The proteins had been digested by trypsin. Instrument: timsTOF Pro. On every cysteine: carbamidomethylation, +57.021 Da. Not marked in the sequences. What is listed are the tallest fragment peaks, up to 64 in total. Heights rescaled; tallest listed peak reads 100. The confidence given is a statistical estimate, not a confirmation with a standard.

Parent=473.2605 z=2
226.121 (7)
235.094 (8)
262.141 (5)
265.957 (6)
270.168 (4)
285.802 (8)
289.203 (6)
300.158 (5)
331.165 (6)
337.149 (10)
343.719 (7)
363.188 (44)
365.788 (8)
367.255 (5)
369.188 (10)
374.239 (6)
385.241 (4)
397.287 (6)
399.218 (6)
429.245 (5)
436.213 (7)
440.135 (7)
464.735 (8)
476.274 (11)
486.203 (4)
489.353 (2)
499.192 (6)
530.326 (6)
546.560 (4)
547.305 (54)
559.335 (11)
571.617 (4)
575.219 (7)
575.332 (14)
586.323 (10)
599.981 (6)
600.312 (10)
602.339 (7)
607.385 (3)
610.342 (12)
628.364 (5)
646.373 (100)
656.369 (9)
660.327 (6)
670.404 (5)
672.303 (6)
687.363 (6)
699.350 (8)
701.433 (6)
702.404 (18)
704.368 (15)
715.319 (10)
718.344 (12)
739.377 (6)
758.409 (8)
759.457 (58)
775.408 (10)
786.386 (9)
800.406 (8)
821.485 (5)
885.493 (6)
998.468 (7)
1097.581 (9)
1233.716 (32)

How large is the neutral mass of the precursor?
944.506 Da, the result of (m/z minus 1.00728) times 2.

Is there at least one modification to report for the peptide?
No reportable modification.

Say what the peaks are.
363.188: y3 +GMR; 547.305: y5 +LA; 646.373: y6 +V; 759.457: y7 +I; 300.158: b3 +ADI; 399.218: b4 +V

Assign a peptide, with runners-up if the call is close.
  ADIVLAGMR - 98%

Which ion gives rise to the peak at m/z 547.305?
Ion: y5. m/z: 547.305. Corresponds to the last 5 residues (LAGMR), charge 1+.

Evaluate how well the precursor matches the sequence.
Calc. m/z 473.2629, error -5.2 ppm.